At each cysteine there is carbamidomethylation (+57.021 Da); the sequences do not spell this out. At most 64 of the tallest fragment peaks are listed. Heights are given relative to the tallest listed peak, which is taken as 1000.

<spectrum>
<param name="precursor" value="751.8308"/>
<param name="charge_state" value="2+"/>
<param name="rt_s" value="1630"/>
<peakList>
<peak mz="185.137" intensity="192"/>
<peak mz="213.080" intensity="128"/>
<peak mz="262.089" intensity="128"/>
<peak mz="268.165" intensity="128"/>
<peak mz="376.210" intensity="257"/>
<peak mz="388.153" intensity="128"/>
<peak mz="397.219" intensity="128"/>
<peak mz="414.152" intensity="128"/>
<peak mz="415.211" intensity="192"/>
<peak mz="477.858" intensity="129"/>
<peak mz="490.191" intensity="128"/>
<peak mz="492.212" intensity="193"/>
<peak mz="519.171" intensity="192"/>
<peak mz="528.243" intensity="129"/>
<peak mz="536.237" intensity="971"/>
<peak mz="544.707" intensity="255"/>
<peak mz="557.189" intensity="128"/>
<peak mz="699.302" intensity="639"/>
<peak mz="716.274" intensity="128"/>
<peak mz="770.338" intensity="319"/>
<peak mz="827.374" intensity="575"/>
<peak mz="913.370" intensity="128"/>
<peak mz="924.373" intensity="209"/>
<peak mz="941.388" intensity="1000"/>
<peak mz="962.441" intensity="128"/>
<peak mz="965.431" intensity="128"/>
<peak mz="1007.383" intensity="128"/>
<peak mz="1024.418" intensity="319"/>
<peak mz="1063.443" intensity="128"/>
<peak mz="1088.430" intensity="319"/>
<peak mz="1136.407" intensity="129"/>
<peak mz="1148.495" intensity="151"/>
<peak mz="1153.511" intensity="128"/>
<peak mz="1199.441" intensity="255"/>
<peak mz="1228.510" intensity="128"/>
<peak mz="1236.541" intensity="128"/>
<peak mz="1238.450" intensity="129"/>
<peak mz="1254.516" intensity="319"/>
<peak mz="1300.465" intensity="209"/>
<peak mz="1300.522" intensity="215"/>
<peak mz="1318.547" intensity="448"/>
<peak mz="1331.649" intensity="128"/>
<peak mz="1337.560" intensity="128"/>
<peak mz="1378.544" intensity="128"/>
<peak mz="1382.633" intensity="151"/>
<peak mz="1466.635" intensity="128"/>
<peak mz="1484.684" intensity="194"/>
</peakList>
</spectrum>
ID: ALTEM(+15.99)NGAYCSNR
Est. probability: 0.90
Modifications: oxidation on M5 | Chemical formula: C59H95N19O23S2 | Theoretical neutral mass: 1501.6290 Da | Backbone bonds with an ion: 4 of 12 | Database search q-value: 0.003 | Precursor neutral mass: 1501.647 Da
Peak annotations: 268.165 (b3-H2O); 415.211 (b4); 544.707 (y9(2+)); 699.302 (y5); 770.338 (y6); 924.373 (y8-NH3); 941.388 (y8); 1088.430 (y9); 1199.441 (y10-H2O); 1254.516 (y11-CH4SO); 1300.522 (y11-H2O)

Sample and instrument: Sample origin: Arabidopsis thaliana. The peptides result from digestion with trypsin. Mass spectrometer: TripleTOF 5600.